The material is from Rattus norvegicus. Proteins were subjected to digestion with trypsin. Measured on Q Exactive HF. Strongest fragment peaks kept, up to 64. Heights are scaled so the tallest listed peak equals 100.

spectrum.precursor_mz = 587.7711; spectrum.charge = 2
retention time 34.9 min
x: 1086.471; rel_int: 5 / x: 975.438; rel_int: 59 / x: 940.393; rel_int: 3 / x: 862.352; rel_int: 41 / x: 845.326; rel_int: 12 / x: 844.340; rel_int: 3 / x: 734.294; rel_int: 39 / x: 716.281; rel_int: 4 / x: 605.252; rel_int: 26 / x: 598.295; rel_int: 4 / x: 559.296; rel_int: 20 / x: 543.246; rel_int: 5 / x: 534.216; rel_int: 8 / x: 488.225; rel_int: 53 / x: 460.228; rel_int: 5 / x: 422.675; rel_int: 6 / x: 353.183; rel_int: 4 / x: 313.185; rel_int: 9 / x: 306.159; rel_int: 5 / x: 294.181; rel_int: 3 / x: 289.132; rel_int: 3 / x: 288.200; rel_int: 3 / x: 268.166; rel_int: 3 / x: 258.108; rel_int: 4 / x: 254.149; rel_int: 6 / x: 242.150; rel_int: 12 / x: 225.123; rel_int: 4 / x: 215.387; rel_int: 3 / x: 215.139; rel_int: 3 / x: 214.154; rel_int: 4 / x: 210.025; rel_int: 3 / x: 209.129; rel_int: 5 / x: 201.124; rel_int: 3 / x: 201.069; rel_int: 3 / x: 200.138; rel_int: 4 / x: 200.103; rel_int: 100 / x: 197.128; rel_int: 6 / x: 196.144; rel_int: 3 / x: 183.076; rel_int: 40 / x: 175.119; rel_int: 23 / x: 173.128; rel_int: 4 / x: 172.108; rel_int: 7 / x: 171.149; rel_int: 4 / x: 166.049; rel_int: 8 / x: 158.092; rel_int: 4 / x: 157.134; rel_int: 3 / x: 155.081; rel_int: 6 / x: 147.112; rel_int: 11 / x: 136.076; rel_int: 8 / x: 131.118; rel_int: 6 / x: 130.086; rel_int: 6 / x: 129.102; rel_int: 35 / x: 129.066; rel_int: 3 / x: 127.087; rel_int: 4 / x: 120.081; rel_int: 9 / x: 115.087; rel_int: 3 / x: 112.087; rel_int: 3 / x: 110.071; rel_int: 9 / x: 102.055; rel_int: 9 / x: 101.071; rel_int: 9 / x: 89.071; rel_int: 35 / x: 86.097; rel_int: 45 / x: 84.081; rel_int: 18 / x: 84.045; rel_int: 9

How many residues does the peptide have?
9 amino acid residues.

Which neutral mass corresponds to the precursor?
The m/z less the proton mass (1.00728), all multiplied by 2, is 1173.528 Da.

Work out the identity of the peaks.
175.119: y1, 306.159: y2, 534.216: y3, 605.252: y4, 734.294: y5, 862.352: y6, 975.438: y7, 488.225: y7(2+), 200.103: b2, 313.185: b3, 158.092: y1-NH3, 289.132: y2-NH3, 716.281: y5-H2O, 844.340: y6-H2O, 845.326: y6-NH3, 422.675: y6-H2O(2+), 1086.471: y8-NH3, 543.246: y8-H2O(2+), 183.076: b2-NH3, 172.108: a2, 214.154: internal QL-CO, 242.150: internal QL, 258.108: internal QE, 84.045: immonium E-H2O, 86.097: immonium L/I, 101.071: immonium Q, 102.055: immonium E, 112.087: immonium R-NH3

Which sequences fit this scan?
AQLQEAC[Nethylmaleimide]MR
Conf.: secure, 99%